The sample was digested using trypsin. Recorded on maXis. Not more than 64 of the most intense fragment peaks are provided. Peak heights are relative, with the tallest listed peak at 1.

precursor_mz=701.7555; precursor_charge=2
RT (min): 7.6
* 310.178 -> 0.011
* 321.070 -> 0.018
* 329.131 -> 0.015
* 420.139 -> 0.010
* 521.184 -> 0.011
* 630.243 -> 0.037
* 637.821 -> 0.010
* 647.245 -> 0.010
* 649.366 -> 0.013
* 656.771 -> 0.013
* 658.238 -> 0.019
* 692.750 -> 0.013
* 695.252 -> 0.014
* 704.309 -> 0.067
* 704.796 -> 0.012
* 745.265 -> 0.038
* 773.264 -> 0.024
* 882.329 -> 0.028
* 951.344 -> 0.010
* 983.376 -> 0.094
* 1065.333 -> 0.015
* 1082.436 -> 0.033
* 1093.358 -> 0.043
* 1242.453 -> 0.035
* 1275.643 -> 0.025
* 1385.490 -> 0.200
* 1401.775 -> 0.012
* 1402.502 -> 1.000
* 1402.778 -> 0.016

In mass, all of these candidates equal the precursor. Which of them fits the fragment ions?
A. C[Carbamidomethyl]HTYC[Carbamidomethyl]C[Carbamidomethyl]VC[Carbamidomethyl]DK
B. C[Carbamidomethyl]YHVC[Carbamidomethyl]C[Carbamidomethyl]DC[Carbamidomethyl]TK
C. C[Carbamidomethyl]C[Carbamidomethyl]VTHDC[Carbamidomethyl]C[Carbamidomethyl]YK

C

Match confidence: almost certain, 99%
Matched peaks: {"y(2)": 310.178, "b(2)": 321.070, "b(3)": 420.139, "b(4)": 521.184, "y(4)": 630.243, "b(5)": 658.238, "prec-18^2+": 692.750, "y(5)": 745.265, "b(6)": 773.264, "y(6)": 882.329, "y(7)": 983.376, "y(8)": 1082.436, "y(9)": 1242.453, "prec": 1402.502}